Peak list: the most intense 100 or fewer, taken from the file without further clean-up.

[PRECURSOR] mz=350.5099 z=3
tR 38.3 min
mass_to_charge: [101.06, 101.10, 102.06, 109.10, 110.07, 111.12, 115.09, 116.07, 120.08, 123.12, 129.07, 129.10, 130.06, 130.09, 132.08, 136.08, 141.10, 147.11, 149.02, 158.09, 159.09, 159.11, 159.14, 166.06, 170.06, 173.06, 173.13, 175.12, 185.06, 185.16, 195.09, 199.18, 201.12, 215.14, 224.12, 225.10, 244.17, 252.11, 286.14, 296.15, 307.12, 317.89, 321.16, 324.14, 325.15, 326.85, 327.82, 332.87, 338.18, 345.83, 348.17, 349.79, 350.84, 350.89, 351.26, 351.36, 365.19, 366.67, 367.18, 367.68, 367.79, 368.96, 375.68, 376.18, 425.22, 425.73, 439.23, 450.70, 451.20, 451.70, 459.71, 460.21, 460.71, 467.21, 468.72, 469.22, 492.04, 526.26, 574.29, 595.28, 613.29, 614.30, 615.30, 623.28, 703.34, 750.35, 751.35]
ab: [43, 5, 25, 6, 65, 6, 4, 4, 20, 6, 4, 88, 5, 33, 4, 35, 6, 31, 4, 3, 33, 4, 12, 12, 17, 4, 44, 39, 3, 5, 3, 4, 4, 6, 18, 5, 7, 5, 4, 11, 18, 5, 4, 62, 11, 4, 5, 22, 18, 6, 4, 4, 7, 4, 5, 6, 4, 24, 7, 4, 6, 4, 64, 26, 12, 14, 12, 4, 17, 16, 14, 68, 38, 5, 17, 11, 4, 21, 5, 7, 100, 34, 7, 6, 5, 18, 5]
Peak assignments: [(175.12, "y1 +R"), (338.18, "y2 +Y"), (439.23, "y3 +T"), (526.26, "y4 +S"), (613.29, "y5 +S"), (750.35, "y6 +H"), (375.68, "y6++"), (468.72, "y7++ +W"), (158.09, "y1-NH3"), (321.16, "y2-NH3"), (595.28, "y5-H2O"), (366.67, "y6-H2O++"), (459.71, "y7-H2O++"), (460.21, "y7-NH3++"), (225.10, "internal HS"), (296.15, "internal WH-CO"), (324.14, "internal WH"), (110.07, "Imm-H"), (136.08, "Imm-Y"), (159.09, "Imm-W"), (325.15, "internal WH iso1"), (367.18, "y6-H2O++ iso1"), (367.68, "y6-H2O++ iso2"), (376.18, "y6++ iso1"), (460.71, "y7-NH3++ iso1"), (469.22, "y7++ iso1"), (614.30, "y5 iso1"), (615.30, "y5 iso2"), (751.35, "y6 iso1")]
Best candidate: IWHSSTYR
Match confidence: very high, 99%
Matched intensity: 55%; Cleavages seen: 7 of 7; Observed mass: 1048.508 Da; Residues the ladder does not order: none

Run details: Species listed for the study: Homo sapiens and Mus musculus. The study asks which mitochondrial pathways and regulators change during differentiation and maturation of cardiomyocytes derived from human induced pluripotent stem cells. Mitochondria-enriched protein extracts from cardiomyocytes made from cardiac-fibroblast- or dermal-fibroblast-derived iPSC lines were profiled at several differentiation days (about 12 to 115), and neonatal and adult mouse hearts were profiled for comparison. Sample conditions: material: heart; time: neonatal (postnatal day 1); extract: mitochondria-enriched protein extract. Cleavage enzyme: trypsin. Instrument: Q Exactive.